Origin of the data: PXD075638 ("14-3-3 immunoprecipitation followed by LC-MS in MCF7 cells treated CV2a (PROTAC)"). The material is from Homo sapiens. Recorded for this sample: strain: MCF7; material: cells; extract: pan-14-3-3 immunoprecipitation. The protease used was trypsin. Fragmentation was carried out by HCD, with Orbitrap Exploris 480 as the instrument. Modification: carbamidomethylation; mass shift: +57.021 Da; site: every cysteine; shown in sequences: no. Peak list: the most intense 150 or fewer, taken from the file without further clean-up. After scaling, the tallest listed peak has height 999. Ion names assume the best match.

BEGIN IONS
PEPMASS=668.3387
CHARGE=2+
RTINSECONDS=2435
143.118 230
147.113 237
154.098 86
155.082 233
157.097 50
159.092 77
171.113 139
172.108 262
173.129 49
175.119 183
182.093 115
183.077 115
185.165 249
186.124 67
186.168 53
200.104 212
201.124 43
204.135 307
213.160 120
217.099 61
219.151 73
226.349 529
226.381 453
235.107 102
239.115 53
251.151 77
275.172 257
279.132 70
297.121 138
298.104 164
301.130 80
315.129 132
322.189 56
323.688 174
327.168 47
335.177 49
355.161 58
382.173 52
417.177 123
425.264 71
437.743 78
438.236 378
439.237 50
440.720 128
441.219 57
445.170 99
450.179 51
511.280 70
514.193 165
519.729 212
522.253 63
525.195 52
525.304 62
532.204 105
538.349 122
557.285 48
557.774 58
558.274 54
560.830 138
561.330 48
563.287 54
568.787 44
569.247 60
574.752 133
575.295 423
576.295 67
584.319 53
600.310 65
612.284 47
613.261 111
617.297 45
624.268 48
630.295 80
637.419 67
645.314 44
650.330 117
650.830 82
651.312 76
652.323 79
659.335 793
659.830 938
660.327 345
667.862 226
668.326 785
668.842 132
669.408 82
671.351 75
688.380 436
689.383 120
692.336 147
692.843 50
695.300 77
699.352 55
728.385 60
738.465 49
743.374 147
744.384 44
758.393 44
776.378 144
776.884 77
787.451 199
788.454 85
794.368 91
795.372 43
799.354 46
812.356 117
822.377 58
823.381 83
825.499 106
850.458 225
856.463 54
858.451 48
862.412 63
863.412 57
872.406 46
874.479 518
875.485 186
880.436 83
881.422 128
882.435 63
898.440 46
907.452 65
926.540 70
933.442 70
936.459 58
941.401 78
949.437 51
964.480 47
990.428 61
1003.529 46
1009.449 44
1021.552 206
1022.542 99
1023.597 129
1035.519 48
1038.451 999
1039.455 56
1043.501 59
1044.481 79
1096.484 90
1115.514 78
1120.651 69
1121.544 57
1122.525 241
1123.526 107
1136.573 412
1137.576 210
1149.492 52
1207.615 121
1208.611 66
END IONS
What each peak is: 147.113 y1 +K | 204.135 y2 +G | 275.172 y3 +A | 438.236 y4 +Y | 575.295 y5 +H | 688.380 y6 +L | 787.451 y7 +V | 874.479 y8 +S | 437.743 y8 2+ | 1021.552 y9 +F | 511.280 y9 2+ | 1136.573 y10 +D | 568.787 y10 2+ | 1207.615 y11 +A | 200.104 b2 +QA | 315.129 b3 +D | 898.440 b8 | 186.124 y2-H2O | 671.351 y6-NH3 | 856.463 y8-H2O | 182.093 b2-H2O | 183.077 b2-NH3 | 297.121 b3-H2O | 298.104 b3-NH3 | 445.170 b4-NH3 | 532.204 b5-NH3 | 630.295 b6-H2O | 743.374 b7-H2O | 880.436 b8-H2O | 881.422 b8-NH3 | 440.720 b8-H2O 2+ | 1043.501 b9-H2O | 1044.481 b9-NH3 | 522.253 b9-H2O 2+ | 1115.514 b10-NH3 | 557.774 b10-H2O 2+ | 172.108 a2 | 659.335 precursor-H2O 2+ | 659.830 precursor-NH3 2+ | 185.165 internal VL-CO | 213.160 internal VL | 217.099 internal FS-H2O | 235.107 internal FS | 251.151 internal LH | 301.130 internal HY | 186.168 internal VL-CO isotope | 439.237 y4 isotope | 441.219 b8-H2O 2+ isotope | 558.274 b10-H2O 2+ isotope | 576.295 y5 isotope | 660.327 precursor-NH3 2+ isotope | 689.383 y6 isotope | 744.384 b7-H2O isotope | 788.454 y7 isotope | 875.485 y8 isotope | 1137.576 y10 isotope | 1208.611 y11 isotope
Putative peptide: QADFSVLHYAGK (prob. 99%)
Monoisotopic mass: 1334.6619 Da
Precursor mass error: +0.7 ppm
Explained intensity: 49%
Backbone bonds with an ion: 11 of 11
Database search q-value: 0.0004